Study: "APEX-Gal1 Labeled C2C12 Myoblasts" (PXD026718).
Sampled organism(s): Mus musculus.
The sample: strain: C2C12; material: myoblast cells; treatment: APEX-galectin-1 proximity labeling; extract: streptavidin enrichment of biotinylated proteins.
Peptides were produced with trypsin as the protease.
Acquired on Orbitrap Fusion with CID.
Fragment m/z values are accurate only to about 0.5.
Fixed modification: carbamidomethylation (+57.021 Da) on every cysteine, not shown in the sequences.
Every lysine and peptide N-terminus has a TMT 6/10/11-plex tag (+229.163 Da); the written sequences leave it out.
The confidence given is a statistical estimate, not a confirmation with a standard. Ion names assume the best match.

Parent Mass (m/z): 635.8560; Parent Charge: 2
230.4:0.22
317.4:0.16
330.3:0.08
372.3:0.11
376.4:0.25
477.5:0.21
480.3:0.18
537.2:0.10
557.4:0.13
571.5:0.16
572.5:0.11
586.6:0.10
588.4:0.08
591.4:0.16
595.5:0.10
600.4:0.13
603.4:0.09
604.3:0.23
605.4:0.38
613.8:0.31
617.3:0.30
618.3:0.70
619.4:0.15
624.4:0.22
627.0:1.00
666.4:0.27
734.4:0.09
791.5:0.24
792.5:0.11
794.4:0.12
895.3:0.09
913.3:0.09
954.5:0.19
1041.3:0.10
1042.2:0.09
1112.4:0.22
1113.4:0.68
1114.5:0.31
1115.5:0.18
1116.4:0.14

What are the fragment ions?
376.4	y1+ +K
477.5	y2+ +T
605.4	y3+ +Q
734.4	y4+ +E
791.5	y5+ +G
954.5	y6+ +Y
317.4	b1+ +S
480.3	b2+ +Y
537.2	b3+ +G
666.4	b4+ +E
794.4	b5+ +Q
588.4	y3-NH3+
627.0	parent-H2O++
792.5	y5+ isotope

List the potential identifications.
SYGEQTK [high, 99%]

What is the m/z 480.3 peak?
The signal at m/z 480.3 is annotated b2+: the first 2 residues (SY), charge 1+.

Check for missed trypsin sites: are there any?
No site was missed.